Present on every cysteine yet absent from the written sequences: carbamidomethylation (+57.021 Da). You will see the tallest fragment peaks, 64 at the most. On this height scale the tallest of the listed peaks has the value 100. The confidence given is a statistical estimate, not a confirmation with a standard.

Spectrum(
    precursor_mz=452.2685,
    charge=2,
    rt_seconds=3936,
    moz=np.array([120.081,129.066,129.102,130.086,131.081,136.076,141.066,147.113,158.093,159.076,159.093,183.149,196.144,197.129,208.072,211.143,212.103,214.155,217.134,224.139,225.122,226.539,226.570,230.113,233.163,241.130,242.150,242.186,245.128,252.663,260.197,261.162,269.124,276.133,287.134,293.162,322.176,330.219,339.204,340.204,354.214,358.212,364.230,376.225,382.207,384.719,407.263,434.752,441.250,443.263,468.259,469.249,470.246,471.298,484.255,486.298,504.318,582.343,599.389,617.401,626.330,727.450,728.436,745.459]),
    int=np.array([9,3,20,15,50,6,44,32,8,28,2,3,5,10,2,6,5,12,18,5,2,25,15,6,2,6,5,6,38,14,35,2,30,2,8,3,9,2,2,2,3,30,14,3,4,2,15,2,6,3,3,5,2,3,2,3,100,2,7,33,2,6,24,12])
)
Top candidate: GTQLPFLK - 0.99
Modifications: none | Formula: C43H70N10O11 | Calculated monoisotopic mass: 902.5226 Da | Error: -0.1 ppm | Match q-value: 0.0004 | Protein match: Peptide ABC transporter substrate-binding protein (CBS1_06675, A0ABX5QSF3) | Protein positions: 241-248 | Protein's organism: Fervidobacterium changbaicum | Residues whose order the peaks leave open: G1-T2
Ion assignments:
- F immonium, 120.081
- y1-H2O, 129.102
- y1-NH3, 130.086
- a2, 131.081
- b2-H2O, 141.066
- y1, 147.113
- b2, 159.076
- int LP-CO, 183.149
- int LP, 211.143
- int TQ-H2O, 212.103
- int QL-CO, 214.155
- int PF-CO, 217.134
- int TQ, 230.113
- int QL, 242.150
- y2-H2O, 242.186
- int PF, 245.128
- y4^2, 252.663
- y2, 260.197
- b3-H2O, 269.124
- b3, 287.134
- int QLP, 339.204
- int LPF, 358.212
- b4-H2O, 382.207
- y3, 407.263
- p-H2O^2, 443.263
- int LPFL, 471.298
- y4, 504.318
- y5, 617.401
- b6-H2O, 626.330
- y6-NH3, 728.436
- y6, 745.459

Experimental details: Taxonomy: Fervidobacterium changbaicum. Sample conditions: strain: CBS-1; genome: CP026721. Protein cleavage by trypsin. Data were collected on Orbitrap Exploris 480.